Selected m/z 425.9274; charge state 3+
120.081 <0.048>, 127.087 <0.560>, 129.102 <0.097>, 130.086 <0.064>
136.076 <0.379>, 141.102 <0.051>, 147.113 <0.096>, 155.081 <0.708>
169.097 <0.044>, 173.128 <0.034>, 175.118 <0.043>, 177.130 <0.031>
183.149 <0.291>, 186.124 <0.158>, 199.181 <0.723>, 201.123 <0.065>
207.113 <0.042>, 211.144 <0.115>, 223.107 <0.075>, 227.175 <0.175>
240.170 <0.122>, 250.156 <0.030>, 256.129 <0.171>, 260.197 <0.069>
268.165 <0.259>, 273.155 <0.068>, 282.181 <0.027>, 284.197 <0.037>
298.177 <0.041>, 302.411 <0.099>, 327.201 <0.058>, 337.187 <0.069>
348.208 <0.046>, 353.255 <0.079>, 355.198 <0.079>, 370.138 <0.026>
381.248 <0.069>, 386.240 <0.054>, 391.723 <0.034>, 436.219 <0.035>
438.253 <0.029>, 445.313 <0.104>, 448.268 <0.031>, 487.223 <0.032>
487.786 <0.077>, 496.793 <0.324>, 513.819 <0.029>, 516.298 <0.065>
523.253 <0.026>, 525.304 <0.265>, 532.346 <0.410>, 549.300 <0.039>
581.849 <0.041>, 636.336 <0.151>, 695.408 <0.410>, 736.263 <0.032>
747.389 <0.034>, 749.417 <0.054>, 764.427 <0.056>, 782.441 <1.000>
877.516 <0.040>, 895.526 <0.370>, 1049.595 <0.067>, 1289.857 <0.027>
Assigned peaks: {"147.113": "y1+", "260.197": "y2+", "445.313": "y3+", "532.346": "y4+", "695.408": "y5+", "348.208": "y5++", "782.441": "y6+", "391.723": "y6++", "895.526": "y7+", "448.268": "y7++", "496.793": "y8++", "1049.595": "y9+", "525.304": "y9++", "581.849": "y10++", "227.175": "b2+", "284.197": "b3+", "381.248": "b4+", "129.102": "y1-H2O+", "130.086": "y1-NH3+", "764.427": "y6-H2O+", "877.516": "y7-H2O+", "487.786": "y8-H2O++", "516.298": "y9-H2O++", "199.181": "a2+", "353.255": "a4+", "127.087": "int GP-CO", "155.081": "int GP", "173.128": "int LS-CO", "183.149": "int PL-CO", "201.123": "int LS", "211.144": "int PL", "268.165": "int LGP", "273.155": "int SK[Carbamidomethyl]", "298.177": "int PLS", "355.198": "int GPLS", "386.240": "int SK[Carbamidomethyl]I", "436.219": "int YSK[Carbamidomethyl]", "523.253": "int SYSK[Carbamidomethyl]", "549.300": "int YSK[Carbamidomethyl]I", "136.076": "immonium Y"}
Match: ILGPLSYSK[Carbamidomethyl]IK [good, 90%]
Mods: carbamidomethylation on K9; Chemical formula: C60H102N14O16; Calculated mass: 1274.7598 Da; Mass error: +0.4 ppm; Matched intensity: 83%; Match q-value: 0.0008; Stretches of unproven order: none

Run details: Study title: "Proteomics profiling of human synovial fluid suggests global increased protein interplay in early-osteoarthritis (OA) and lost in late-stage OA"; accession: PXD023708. The sample comes from Homo sapiens. Hyaluronidase treatment, MARS Hu7 depletion, reduction/alkylation, ethanol precipitation, trypsin digestion, 30 kDa filter and C18 cleanup, iRT spike-in; EASY-nLC 1000 nano C18 125 min gradient on Q Exactive HF-X, DIA and DDA. Recorded for this sample: material: synovial fluid; clinical group: knee osteoarthritis. For digestion, trypsin was used. Fragmentation by HCD; spectra measured on Q Exactive HF-X.